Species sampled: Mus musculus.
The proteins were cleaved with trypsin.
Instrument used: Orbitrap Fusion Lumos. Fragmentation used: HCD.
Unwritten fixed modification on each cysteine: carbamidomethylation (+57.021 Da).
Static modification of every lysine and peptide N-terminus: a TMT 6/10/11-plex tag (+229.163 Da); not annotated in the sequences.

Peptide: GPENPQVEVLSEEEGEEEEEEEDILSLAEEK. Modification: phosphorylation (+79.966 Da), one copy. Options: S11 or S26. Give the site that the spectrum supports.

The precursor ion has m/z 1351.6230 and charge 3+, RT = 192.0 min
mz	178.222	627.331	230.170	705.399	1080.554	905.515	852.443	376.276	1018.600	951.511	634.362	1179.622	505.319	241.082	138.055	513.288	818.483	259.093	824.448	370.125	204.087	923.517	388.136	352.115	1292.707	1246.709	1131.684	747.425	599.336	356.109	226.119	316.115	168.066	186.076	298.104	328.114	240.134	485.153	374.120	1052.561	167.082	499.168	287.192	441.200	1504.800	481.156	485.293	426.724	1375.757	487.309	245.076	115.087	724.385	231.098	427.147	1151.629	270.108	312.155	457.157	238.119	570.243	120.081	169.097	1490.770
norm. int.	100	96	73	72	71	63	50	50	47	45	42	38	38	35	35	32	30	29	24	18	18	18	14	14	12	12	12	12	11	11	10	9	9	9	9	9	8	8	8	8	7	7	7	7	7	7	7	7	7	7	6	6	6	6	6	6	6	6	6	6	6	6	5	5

When tested against y6 at 905.515, y7 at 1018.600 and y9 at 1246.709, the placement at S11 holds and the placement at S26 does not. It is on S11, making the peptide GPENPQVEVLS(ph)EEEGEEEEEEEDILSLAEEK.

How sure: confident, 99%
Fragment matches: 226.119 internal-PQ | 230.170 whole tag | 231.098 internal-EE-CO | 241.082 internal-EE-H2O | 245.076 internal-ED | 259.093 internal-EE | 287.192 b1 | 298.104 internal-EEG-H2O | 316.115 internal-EEG | 356.109 internal-EED-H2O | 370.125 internal-EEE-H2O | 374.120 internal-EED | 376.276 y1 | 388.136 internal-EEE | 485.293 a3 | 487.309 y2-H2O | 505.319 y2 | 513.288 b3 | 599.336 a4 | 627.331 b4 | 634.362 y3 | 705.399 y4 | 724.385 b5 | 818.483 y5 | 824.448 a6 | 852.443 b6 | 905.515 y6 | 923.517 a7 | 951.511 b7 | 1018.600 y7 | 1052.561 a8 | 1080.554 b8 | 1131.684 y8 | 1151.629 a9 | 1179.622 b9 | 1246.709 y9 | 1292.707 b10 | 1375.757 y10 | 1490.770 b12-H3PO4 | 1504.800 y11